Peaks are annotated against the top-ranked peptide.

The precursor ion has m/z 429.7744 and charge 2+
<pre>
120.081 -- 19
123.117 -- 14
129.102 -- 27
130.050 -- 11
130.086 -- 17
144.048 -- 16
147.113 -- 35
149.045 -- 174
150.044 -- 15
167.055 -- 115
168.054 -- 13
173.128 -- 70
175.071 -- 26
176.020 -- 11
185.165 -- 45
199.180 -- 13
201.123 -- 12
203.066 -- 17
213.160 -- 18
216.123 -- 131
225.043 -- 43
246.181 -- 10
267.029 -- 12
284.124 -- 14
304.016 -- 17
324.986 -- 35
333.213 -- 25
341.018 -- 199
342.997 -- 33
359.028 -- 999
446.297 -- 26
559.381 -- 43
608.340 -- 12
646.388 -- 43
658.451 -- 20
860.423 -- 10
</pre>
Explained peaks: 646.388 -> y6, 213.160 -> b2 +LV, 185.165 -> a2
Possible sequences:
* LVALLSSR (prob. 0.60)
Another precursor seems to contribute: DSVILSVK, 2+, precursor 430.76. Ions: 147.113 -> y1, 203.066 -> b2, 246.181 -> y2, 333.213 -> y3, 446.297 -> y4, 559.381 -> y5, 658.451 -> y6

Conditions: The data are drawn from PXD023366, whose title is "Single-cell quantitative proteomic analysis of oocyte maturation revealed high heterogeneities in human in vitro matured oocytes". Sample species: Homo sapiens. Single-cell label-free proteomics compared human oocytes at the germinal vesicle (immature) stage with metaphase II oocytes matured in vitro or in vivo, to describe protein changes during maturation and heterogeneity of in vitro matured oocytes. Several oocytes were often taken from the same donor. Recorded for this sample: material: oocyte (single cell); time: metaphase II; treatment: in vitro maturation. Digest: trypsin. MS/MS on Q Exactive HF, fragmentation by HCD.